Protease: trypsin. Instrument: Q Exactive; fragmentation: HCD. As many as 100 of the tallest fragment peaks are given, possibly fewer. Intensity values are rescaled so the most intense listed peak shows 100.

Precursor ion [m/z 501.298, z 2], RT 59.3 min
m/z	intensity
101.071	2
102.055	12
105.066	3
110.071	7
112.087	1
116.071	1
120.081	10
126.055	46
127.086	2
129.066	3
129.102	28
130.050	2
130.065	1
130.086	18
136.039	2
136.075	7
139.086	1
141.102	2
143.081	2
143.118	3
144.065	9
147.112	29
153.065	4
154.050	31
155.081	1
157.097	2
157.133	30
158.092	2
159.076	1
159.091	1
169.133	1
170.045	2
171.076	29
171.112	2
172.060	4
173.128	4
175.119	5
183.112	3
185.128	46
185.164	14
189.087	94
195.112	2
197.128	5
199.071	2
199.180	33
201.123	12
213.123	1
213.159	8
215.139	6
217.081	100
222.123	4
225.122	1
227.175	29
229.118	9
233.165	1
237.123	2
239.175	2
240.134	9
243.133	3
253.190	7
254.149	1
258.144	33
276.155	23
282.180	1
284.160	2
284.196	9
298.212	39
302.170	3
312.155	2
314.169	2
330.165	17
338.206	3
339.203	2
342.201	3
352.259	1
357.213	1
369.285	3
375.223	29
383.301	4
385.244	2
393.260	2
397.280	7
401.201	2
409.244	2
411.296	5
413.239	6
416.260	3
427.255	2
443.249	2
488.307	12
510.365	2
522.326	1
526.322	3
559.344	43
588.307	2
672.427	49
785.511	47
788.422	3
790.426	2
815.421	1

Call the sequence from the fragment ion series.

The precursor, m/z 501.298 with charge state 2+, has neutral mass 1000.581 Da.

The y ladder begins at 19.018 (water plus a proton) and is read from the C-terminus:
y1 147.112: +128.094 = K
y2 276.155: +129.043 = E
y3 375.223: +99.068 = V
y4 488.307: +113.084 = L/I
y5 559.344: +71.037 = A
y6 672.427: +113.083 = L/I
y7 785.511: +113.084 = L/I
Last y ion to whole peptide (MH+): 216.08 = a gap that may be D + T, or E + S (this step gives no order)

b series, N-terminal residue first, counted from a proton (1.007):
b2 217.081: +216.074 = a gap that may be D + T, or E + S (this step gives no order)
b3 330.165: +113.084 = L/I
b4 443.249: +113.084 = L/I

Putting the steps together: <216.074>LLALVEK. This is not a full sequence. L = Leu or Ile.

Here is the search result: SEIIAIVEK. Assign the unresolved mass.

SE accounts for the 216.074 gap (calc. 216.075).
Whole peptide: calculated 1000.580 Da, measured 1000.581.

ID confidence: very strong, 99%
Annotated peaks: 147.112 = y1, 276.155 = y2, 375.223 = y3, 488.307 = y4, 559.344 = y5, 672.427 = y6, 785.511 = y7, 393.260 = y7 2+, 217.081 = b2, 330.165 = b3, 443.249 = b4, 129.102 = y1-H2O, 130.086 = y1-NH3, 258.144 = y2-H2O, 357.213 = y3-H2O, 199.071 = b2-H2O, 312.155 = b3-H2O, 189.087 = a2, 302.170 = a3, 157.133 = internal IA-CO, 185.128 = internal IA, 185.164 = internal IV-CO, 199.180 = internal II-CO, 201.123 = internal VE-CO, 213.159 = internal IV, 215.139 = internal EI-CO, 225.122 = internal EI-H2O, 227.175 = internal II, 229.118 = internal VE, 243.133 = internal EI, 284.196 = internal AIV, 298.212 = internal IIA, 342.201 = internal IVE, 397.280 = internal IAIV, 411.296 = internal IIAI, 413.239 = internal AIVE, 427.255 = internal EIIA, 102.055 = imm(E)